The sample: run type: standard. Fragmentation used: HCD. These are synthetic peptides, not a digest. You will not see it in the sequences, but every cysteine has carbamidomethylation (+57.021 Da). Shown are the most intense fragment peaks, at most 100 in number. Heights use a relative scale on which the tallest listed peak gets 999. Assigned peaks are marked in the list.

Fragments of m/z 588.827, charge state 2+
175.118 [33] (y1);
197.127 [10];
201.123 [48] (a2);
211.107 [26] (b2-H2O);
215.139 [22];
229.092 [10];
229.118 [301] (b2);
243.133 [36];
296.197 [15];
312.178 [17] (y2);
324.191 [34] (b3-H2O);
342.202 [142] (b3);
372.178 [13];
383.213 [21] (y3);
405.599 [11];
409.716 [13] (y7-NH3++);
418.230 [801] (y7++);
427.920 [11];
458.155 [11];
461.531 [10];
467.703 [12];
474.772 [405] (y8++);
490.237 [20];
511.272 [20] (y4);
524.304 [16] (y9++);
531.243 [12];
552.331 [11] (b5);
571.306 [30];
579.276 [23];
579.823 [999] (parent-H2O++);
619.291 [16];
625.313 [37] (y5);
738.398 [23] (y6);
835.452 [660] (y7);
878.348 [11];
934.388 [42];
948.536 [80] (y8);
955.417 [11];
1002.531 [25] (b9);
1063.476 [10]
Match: EVLPLNQAHR (0.99)
Modified residues: none | Elemental formula: C51H85N17O15 | Calculated mass: 1175.6411 Da | Neutral mass: 1175.639 Da